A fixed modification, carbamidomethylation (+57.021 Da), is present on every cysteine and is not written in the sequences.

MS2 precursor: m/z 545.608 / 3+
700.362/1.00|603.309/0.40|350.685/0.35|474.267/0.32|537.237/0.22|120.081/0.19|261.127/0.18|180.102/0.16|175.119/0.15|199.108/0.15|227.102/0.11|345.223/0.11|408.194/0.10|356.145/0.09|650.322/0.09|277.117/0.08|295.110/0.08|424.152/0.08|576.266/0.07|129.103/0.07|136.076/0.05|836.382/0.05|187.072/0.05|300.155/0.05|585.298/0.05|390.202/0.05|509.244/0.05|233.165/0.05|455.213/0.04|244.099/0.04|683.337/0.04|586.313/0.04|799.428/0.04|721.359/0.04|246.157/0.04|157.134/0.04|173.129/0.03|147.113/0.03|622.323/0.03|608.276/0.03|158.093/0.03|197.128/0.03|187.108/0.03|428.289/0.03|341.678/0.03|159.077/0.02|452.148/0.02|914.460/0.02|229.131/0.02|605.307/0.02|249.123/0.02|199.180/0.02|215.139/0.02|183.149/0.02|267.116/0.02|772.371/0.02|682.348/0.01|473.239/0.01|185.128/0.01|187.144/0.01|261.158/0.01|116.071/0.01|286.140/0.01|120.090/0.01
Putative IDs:
1) IM[+15.9949]FEIADVPEEVAR | 99%
Mods: oxidation on M2 | Molecular formula: C72H115N17O24S | Share of listed intensity explained: 85% | Backbone bonds with an ion: 12 of 13 | Protein: Large ribosomal subunit protein uL16 (rplP, Q8DS20) | Neutral mass: 1633.802 Da | Order not fixed by the main ion series: I1-M2
Assigned peaks: 120.081 imm. F, 157.134 int. IA-28, 158.093 y1-17, 159.077 int. AD-28, 175.119 y1, 185.128 int. IA, 187.072 int. AD, 197.128 b2-64, 199.108 int. PE-28, 227.102 int. PE, 229.131 y2-17, 246.157 y2, 249.123 int. FE-28, 261.127 b2, 267.116 int. M[+15.9949]F-28, 277.117 int. FE, 286.140 int. ADV, 295.110 int. M[+15.9949]F, 300.155 int. IAD, 341.678 y6-18^2, 345.223 y3, 350.685 y6^2, 356.145 int. PEE, 390.202 int. FEI, 408.194 b3, 424.152 int. M[+15.9949]FE, 455.213 int. VPEE, 473.239 b4-64, 474.267 y4, 509.244 a4, 537.237 b4, 585.298 y5-18, 603.309 y5, 605.307 y11-18^2, 622.323 a5, 650.322 b5, 682.348 y6-18, 683.337 y6-17, 700.362 y6, 721.359 b6, 799.428 y7, 836.382 b7, 914.460 y8

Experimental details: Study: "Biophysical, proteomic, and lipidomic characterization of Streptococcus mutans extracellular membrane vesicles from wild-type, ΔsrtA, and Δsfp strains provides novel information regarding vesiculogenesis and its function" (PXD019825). Sampled organism(s): Streptococcus mutans serotype C. Sample conditions: material: cytoplasmic membrane; medium: Terleckyj defined medium; genotype: srtA deletion. Enzyme used for proteolysis: trypsin. These spectra were measured on Q Exactive HF.